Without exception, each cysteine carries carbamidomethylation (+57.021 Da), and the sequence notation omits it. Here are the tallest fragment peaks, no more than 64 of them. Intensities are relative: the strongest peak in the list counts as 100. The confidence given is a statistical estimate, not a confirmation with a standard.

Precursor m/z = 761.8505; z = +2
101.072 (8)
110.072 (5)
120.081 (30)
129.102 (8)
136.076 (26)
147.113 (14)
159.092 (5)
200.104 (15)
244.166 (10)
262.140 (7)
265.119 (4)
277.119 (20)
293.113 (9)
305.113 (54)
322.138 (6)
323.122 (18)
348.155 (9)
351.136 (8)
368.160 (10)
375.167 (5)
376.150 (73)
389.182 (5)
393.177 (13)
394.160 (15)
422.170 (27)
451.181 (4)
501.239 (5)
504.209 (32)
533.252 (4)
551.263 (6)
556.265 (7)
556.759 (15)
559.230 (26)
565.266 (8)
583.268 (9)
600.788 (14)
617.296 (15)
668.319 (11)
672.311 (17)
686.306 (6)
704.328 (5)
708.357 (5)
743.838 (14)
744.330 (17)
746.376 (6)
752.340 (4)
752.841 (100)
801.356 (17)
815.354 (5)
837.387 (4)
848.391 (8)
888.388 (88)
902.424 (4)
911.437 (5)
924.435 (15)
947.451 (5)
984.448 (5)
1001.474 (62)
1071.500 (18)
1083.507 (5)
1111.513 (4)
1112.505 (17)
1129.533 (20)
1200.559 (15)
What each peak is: 147.113 y1 +K; 262.140 y2 +D; 422.170 y3 +C; 559.230 y4 +H; 672.311 y5 +L; 801.356 y6 +E; 888.388 y7 +S; 1001.474 y8 +L; 501.239 y8^2; 1129.533 y9 +Q; 565.266 y9^2; 393.177 b4; 129.102 y1-H2O; 984.448 y8-NH3; 1111.513 y9-H2O; 1112.505 y9-NH3; 556.265 y9-H2O^2; 556.759 y9-NH3^2; 375.167 b4-H2O; 504.209 b5-NH3; 617.296 b6-NH3; 704.328 b7-NH3; 1083.507 b10-NH3; 752.841 parent-NH3^2; 101.072 Q immonium; 110.072 H immonium; 120.081 F immonium
Candidate peptides:
#1 GTFSQLSELHCDK as its M+1 isotope, probability 50%

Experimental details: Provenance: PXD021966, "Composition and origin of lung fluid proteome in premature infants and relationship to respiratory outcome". Organism of origin: Homo sapiens. Conditions of this sample: material: tracheal aspirate; clinical group: intubated premature infant with lung injury. The sample was digested using trypsin. Which instrument and fragmentation? Q Exactive and HCD.